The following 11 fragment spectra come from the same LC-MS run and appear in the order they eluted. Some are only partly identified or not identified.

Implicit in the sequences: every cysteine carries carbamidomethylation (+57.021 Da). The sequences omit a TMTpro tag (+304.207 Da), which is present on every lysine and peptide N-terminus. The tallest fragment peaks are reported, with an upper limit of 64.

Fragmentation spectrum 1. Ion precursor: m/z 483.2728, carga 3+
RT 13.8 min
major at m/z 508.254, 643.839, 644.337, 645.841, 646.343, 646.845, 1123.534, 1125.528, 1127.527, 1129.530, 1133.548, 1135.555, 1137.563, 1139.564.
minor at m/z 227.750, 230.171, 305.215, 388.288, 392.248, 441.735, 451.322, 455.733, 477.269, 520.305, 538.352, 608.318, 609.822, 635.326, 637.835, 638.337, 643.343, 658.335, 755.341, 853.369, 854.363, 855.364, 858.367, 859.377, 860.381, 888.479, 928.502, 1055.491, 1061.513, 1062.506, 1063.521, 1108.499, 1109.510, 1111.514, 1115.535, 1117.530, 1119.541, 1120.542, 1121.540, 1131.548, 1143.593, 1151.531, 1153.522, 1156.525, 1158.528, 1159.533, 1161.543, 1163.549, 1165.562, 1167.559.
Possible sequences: not identified
Neutral mass: 1446.797 Da

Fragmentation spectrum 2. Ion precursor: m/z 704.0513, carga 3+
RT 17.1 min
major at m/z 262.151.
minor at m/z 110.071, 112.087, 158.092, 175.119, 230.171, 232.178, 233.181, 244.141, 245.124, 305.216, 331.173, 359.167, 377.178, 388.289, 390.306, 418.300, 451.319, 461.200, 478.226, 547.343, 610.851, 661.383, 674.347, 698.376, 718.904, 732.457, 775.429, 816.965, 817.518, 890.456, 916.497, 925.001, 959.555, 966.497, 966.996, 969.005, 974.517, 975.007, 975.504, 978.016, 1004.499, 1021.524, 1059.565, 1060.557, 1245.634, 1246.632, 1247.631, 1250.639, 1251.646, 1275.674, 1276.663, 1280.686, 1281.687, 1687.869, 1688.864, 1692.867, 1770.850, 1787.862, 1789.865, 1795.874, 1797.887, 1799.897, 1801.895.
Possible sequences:
1) LENNDNKPVTN(+0.98)SR 99%
Modifications: deamidation on N11
Chemical formula: C76[13C]14H150N22[15N]4O31
Theoretical neutral mass: 2109.1311 Da
Neutral mass: 2109.132 Da
Identified fragments:
  112.087 immonium R-NH3
  158.092 y1-NH3
  175.119 y1
  244.141 y2-H2O
  245.124 y2-NH3
  262.151 y2
  305.216 cleaved tag
  359.167 y3-H2O
  377.178 y3
  390.306 a1
  418.300 b1
  461.200 y4-NH3
  478.226 y4
  547.343 b2
  610.851 y8 2+
  661.383 b3
  674.347 y6
  698.376 precursor-NH3 3+
  718.904 b7 2+
  775.429 b4
  816.965 b9 2+
  890.456 b5
  916.497 b11-NH3 2+
  925.001 b11 2+
  1004.499 b6

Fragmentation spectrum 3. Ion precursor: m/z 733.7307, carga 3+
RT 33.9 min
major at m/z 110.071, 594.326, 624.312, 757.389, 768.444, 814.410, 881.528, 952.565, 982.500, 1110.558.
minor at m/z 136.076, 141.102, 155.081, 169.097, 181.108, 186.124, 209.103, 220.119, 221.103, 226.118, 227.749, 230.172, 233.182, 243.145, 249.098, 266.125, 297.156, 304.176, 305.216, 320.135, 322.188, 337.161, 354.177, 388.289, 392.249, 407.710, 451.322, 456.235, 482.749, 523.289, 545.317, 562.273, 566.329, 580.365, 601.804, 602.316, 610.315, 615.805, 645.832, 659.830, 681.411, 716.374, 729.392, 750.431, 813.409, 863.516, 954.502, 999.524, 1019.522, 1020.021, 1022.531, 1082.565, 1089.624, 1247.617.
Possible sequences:
1) SMAYGPAQHAISTEK 99%
Modifications: only the fixed ones
Chemical formula: C84[13C]14H157N21[15N]4O29S
Theoretical neutral mass: 2198.1651 Da
Protein: 14 kDa phosphohistidine phosphatase (PHPT1, Q9NRX4)
Neutral mass: 2198.170 Da
Cleavage: one end was not made by the enzyme
Identified fragments:
  110.071 immonium H
  136.076 immonium Y
  141.102 internal-PA-CO
  155.081 internal-GP
  169.097 internal-PA
  181.108 internal-HA-CO
  209.103 internal-HA
  226.118 internal-GPA
  266.125 internal-QH
  297.156 internal-PAQ
  305.216 cleaved tag
  322.188 internal-HAI
  337.161 internal-AQH
  354.177 internal-GPAQ
  392.249 b1
  451.322 y1
  523.289 b2
  545.317 y7 2+
  566.329 a3
  580.365 y2
  594.326 b3
  615.805 b9-NH3 2+
  624.312 b9 2+
  659.830 b10 2+
  681.411 y3
  716.374 b11 2+
  729.392 a4
  750.431 y4-H2O
  757.389 b4
  768.444 y4
  814.410 b5
  863.516 y5-H2O
  881.528 y5
  952.565 y6
  954.502 a7
  982.500 b7
  1082.565 a8
  1089.624 y7
  1110.558 b8
  1247.617 b9

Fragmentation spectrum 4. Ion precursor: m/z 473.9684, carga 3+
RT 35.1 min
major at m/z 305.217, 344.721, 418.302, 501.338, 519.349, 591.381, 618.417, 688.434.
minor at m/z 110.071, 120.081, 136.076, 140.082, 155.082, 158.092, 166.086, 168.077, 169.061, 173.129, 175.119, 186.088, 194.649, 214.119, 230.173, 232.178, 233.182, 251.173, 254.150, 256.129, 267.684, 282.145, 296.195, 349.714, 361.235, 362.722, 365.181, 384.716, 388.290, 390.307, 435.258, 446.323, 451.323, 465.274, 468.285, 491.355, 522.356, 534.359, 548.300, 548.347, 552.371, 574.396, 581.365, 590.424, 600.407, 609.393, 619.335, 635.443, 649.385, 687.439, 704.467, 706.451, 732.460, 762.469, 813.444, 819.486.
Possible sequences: no confident match
Neutral mass: 1418.883 Da

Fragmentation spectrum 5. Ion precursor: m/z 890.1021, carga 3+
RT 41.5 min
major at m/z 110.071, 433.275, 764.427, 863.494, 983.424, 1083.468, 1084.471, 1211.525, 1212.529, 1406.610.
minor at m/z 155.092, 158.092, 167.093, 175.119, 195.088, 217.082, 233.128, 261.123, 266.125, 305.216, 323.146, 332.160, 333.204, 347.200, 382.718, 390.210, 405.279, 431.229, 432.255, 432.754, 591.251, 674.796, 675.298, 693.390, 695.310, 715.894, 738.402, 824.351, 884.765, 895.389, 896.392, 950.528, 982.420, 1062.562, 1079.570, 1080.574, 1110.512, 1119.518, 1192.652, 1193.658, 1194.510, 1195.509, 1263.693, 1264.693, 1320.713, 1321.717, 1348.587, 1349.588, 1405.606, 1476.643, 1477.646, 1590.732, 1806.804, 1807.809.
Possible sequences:
1) QPYAVSELAGHQTSAESW(+31.99)GTGR 90%
Modifications: dioxidation on W18
Chemical formula: C108[13C]7H175N31[15N]2O40
Theoretical neutral mass: 2667.2850 Da
Protein: Large ribosomal subunit protein uL4 (RPL4, P36578)
Neutral mass: 2667.284 Da
Identified fragments:
  110.071 immonium H
  158.092 y1-NH3
  167.093 internal-GH-CO
  175.119 y1
  195.088 internal-GH
  217.082 internal-SE
  233.128 internal-PY-CO
  261.123 internal-PY
  266.125 internal-HQ
  305.216 cleaved tag
  323.146 internal-GHQ
  332.160 internal-PYA
  390.210 y4
  405.279 a1
  431.229 internal-PYAV
  433.275 b1
  591.251 y5-NH3
  674.796 y12 2+
  675.298 y12 2+ isotope
  693.390 b3
  695.310 y6
  764.427 b4
  824.351 y7
  863.494 b5
  895.389 y8
  896.392 y8 isotope
  950.528 b6
  982.420 y9
  983.424 y9 isotope
  1079.570 b7
  1080.574 b7 isotope
  1083.468 y10
  1084.471 y10 isotope
  1192.652 b8
  1194.510 y11-NH3
  1195.509 y11-NH3 isotope
  1211.525 y11
  1263.693 b9
  1320.713 b10
  1348.587 y12
  1405.606 y13
  1476.643 y14

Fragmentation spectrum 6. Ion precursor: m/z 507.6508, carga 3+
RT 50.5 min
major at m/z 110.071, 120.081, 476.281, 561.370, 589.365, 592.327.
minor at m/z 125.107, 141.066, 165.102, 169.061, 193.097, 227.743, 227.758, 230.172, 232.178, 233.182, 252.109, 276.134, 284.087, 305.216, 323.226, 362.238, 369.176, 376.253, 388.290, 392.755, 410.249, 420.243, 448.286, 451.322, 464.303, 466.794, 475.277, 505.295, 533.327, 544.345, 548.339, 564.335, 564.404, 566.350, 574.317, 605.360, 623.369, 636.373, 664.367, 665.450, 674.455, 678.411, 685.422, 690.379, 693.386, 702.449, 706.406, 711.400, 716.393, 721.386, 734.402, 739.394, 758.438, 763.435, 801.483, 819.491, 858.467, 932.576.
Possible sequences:
1) GNLLLT(-18.01)GDK 90%
Modifications: dehydration on T6
Chemical formula: C56[13C]14H119N13[15N]4O19
Theoretical neutral mass: 1519.9219 Da
Protein: E3 ubiquitin-protein ligase UBR4 (UBR4, Q5T4S7)
Neutral mass: 1519.931 Da
Identified fragments:
  141.066 internal-T(-18.01)G
  305.216 cleaved tag
  362.238 b1
  369.176 internal-LT(-18.01)GD
  410.249 y5 2+
  448.286 a2
  451.322 y1
  466.794 y6 2+
  476.281 b2
  548.339 y2-H2O
  561.370 a3
  566.350 y2
  589.365 b3
  605.360 y3-H2O
  623.369 y3
  674.455 a4
  685.422 b4-NH3
  702.449 b4
  706.406 y4
  801.483 y5-H2O
  819.491 y5
  932.576 y6

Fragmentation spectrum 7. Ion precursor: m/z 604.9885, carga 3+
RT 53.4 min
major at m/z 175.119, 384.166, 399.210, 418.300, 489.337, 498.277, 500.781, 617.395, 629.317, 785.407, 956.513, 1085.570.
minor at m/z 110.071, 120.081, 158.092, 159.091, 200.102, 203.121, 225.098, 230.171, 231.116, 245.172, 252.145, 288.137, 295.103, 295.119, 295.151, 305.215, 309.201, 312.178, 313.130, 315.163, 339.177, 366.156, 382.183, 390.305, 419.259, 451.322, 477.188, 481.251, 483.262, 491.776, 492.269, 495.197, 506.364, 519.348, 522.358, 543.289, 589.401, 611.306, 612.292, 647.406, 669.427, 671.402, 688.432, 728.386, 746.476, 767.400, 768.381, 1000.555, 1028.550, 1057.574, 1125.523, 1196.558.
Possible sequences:
1) LAQAN(-17.03)GWGVMVSHR 70%
Neutral mass: 1811.944 Da
Identified fragments:
  110.071 immonium H
  158.092 y1-NH3
  159.091 immonium W
  175.119 y1
  200.102 internal-AQ
  203.121 internal-VM-CO
  225.098 internal-SH
  231.116 internal-VM
  288.137 internal-GVM
  295.151 y2-NH3
  305.215 cleaved tag
  312.178 y2
  315.163 y5 2+
  382.183 y3-NH3
  390.305 a1
  399.210 y3
  418.300 b1
  481.251 y4-NH3
  489.337 b2
  498.277 y4
  589.401 a3
  611.306 y5-H2O
  612.292 y5-NH3
  617.395 b3
  629.317 y5
  671.402 b4-NH3
  688.432 b4
  728.386 y6
  767.400 y7-H2O
  768.381 y7-NH3
  785.407 y7
  1000.555 a7
  1028.550 b7
  1057.574 a8
  1085.570 b8
  1125.523 y10
  1196.558 y11

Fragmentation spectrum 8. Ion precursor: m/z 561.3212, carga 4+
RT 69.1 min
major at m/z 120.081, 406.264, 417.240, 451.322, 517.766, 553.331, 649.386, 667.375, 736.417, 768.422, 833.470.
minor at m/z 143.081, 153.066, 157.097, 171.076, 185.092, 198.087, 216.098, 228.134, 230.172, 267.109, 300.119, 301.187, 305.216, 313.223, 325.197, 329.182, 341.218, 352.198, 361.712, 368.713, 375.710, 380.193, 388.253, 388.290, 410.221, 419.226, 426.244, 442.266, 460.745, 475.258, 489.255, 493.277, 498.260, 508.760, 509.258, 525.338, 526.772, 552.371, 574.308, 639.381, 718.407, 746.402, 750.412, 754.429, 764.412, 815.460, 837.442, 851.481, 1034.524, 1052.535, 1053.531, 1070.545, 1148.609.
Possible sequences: none found
Neutral mass: 2241.256 Da

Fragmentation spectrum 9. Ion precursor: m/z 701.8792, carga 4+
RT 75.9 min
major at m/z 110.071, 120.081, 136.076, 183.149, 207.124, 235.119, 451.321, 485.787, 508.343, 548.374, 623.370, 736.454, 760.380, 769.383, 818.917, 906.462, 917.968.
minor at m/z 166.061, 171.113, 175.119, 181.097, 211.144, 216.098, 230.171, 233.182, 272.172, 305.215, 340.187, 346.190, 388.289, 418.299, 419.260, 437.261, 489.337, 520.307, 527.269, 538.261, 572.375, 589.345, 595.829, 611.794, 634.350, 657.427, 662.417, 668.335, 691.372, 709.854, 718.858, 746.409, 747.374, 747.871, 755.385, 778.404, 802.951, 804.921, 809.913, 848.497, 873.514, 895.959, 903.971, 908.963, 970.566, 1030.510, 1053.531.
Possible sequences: unknown
Neutral mass: 2803.488 Da

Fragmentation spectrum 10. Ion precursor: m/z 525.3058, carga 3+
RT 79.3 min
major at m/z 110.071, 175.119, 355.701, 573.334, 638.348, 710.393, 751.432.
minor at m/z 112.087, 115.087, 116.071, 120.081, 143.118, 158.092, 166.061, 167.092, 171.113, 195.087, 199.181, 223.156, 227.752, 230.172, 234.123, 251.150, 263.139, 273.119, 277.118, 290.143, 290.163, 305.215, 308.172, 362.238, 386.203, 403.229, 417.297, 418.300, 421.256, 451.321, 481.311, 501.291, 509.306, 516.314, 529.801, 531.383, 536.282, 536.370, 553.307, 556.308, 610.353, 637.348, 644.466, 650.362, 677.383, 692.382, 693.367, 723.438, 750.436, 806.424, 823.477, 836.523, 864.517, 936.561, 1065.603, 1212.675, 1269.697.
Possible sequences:
1) GFEIIHGLLDR 99%
Modifications: only the fixed ones
Chemical formula: C66[13C]7H117N17[15N]2O19
Theoretical neutral mass: 1572.8949 Da
Protein: Phenylalanine--tRNA ligase beta subunit (FARSB, Q9NSD9)
Neutral mass: 1572.896 Da
Cleavage: one end was not made by the enzyme
Identified fragments:
  110.071 immonium H
  112.087 immonium R-NH3
  120.081 immonium F
  143.118 internal-GL-CO
  158.092 y1-NH3
  167.092 internal-HG-CO
  171.113 internal-GL
  175.119 y1
  195.087 internal-HG
  223.156 internal-IH-CO
  251.150 internal-IH
  273.119 y2-NH3
  277.118 internal-FE
  290.143 y2
  305.215 cleaved tag
  308.172 internal-IHG
  355.701 y6 2+
  362.238 b1
  386.203 y3-NH3
  403.229 y3
  421.256 internal-IIHG
  481.311 a2
  501.291 b6 2+
  509.306 b2
  516.314 y4
  529.801 b7 2+
  556.308 y5-NH3
  573.334 y5
  610.353 a3
  638.348 b3
  692.382 y6-H2O
  693.367 y6-NH3
  710.393 y6
  723.438 a4
  751.432 b4
  823.477 y7
  836.523 a5
  864.517 b5
  936.561 y8
  1065.603 y9
  1212.675 y10

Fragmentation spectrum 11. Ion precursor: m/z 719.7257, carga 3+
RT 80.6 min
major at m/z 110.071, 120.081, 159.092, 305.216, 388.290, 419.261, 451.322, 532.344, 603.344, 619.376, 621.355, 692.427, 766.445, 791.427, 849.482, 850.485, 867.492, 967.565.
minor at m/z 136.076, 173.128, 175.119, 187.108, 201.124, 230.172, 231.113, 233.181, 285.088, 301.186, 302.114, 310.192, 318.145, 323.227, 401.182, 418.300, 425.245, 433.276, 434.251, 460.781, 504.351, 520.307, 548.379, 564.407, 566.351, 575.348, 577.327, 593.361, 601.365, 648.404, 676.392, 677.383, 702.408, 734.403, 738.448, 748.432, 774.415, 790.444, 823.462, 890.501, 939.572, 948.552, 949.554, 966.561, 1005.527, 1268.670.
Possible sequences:
1) NISFTVWDVGGQ(-17.03)DK 70%
Neutral mass: 2156.155 Da
Identified fragments:
  120.081 immonium F
  159.092 immonium W
  173.128 internal-IS-CO
  201.124 internal-IS
  302.114 internal-WD
  305.216 cleaved tag
  401.182 internal-VWD
  419.261 b1
  451.322 y1
  504.351 a2
  532.344 b2
  566.351 y2
  601.365 b3-H2O
  619.376 b3
  677.383 y3
  734.403 y4
  738.448 a4
  748.432 b4-H2O
  766.445 b4
  791.427 y5
  849.482 b5-H2O
  850.485 b5-H2O isotope
  867.492 b5
  890.501 y6
  948.552 b6-H2O
  966.561 b6
  1005.527 y7

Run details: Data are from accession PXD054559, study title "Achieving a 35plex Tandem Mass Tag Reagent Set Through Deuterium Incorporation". The origin of the sample is Homo sapiens. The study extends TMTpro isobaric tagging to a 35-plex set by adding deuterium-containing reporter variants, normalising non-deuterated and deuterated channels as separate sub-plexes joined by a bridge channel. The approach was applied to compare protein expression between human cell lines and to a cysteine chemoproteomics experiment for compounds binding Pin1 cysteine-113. Conditions of this sample: material: cells. The peptides result from digestion with trypsin. Fragmentation = HCD.